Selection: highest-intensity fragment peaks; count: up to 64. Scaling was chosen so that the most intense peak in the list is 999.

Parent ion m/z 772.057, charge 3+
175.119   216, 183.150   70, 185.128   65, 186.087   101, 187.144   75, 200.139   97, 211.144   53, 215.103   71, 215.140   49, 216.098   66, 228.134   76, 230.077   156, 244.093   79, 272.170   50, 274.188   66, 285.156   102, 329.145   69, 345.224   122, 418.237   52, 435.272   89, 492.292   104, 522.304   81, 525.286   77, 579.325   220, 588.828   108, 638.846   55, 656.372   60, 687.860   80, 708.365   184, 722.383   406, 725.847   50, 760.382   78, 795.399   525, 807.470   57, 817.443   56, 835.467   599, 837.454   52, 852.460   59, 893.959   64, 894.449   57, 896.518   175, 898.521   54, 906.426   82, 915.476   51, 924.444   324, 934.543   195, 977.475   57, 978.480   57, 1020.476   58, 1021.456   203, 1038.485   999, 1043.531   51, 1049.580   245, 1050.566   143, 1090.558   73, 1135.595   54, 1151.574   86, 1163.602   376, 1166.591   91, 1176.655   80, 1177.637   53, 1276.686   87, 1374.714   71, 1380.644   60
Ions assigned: 175.119 is y1; 345.224 is y3; 492.292 is y4; 579.325 is y5; 708.365 is y6; 795.399 is y7; 924.444 is y8; 1038.485 is y9; 1151.574 is y10; 1380.644 is y12; 185.128 is b2; 435.272 is b4; 522.304 is b5; 722.383 is b7; 835.467 is b8; 418.237 is b8 2+; 934.543 is b9; 525.286 is b10 2+; 1163.602 is b11; 1276.686 is b12; 638.846 is b12 2+; 760.382 is b14 2+; 906.426 is y8-H2O; 1020.476 is y9-H2O; 1021.456 is y9-NH3; 807.470 is a8; 200.139 is int NI-CO; 215.103 is int VD; 216.098 is int NE-CO; 228.134 is int NI; 230.077 is int DN; 244.093 is int NE; 329.145 is int VDN
Ranked matches:
1) ALLHSAEIVDNINESESFGIR [99%]
Elemental formula: C100H160N28O35; Calculated monoisotopic mass: 2313.1601 Da; Bonds covered: 16 of 20; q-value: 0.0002; From protein: Dihydrolipoyl dehydrogenase (lpdA, Q0RFF4); Location: 56-76; Neutral mass: 2313.149 Da; Order not fixed by the main ion series: A1-L2, L3-H4, A6-E7, G19-I20

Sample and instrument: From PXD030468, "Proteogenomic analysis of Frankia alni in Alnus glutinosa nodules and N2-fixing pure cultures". Organism of origin: Frankia alni. Experimental condition: strain: ACN14a. The digesting enzyme was trypsin. The peptides were measured on Q Exactive HF.